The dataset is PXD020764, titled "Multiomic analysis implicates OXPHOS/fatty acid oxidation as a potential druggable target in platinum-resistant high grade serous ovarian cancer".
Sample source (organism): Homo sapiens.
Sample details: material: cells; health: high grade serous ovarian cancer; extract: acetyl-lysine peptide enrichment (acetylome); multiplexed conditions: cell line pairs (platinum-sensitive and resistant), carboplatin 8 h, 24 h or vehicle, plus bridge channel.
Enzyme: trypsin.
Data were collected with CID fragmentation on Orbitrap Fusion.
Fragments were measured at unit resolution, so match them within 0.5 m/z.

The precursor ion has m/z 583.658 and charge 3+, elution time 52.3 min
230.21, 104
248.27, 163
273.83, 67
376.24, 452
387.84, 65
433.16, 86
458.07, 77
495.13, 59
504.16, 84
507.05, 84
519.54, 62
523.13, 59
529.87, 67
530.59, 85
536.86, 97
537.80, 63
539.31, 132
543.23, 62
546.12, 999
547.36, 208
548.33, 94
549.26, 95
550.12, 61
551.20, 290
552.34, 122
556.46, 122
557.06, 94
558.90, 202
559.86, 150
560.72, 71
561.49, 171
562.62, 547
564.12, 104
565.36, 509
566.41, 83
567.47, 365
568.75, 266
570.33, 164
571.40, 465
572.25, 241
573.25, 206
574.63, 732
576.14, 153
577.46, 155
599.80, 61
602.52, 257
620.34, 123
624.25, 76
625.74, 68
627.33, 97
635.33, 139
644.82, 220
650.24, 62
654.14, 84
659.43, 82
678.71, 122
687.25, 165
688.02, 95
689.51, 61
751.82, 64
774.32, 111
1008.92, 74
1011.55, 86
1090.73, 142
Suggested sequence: [TMT6plex]-NGPEFSNDIK[Acetyl]K[TMT6plex]
Confidence in the match: 99%
Matched intensity: 22%
Bonds covered: 4 of 10
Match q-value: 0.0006
Source protein: Transducin-like enhancer protein 1 (TLE1, Q04724)
Organism: Homo sapiens
Neutral mass: 1747.952 Da
Labelled peaks: y1 +K[TMT6plex] (376.24); y2^2 +K[Acetyl] (273.83); y3 +I (659.43); b4 (627.33); b9^2 (602.52); b10^2 +K[Acetyl] (687.25); b8-H2O^2 (536.86); b8^2 or y2 (546.12); b5 or y4 (774.32)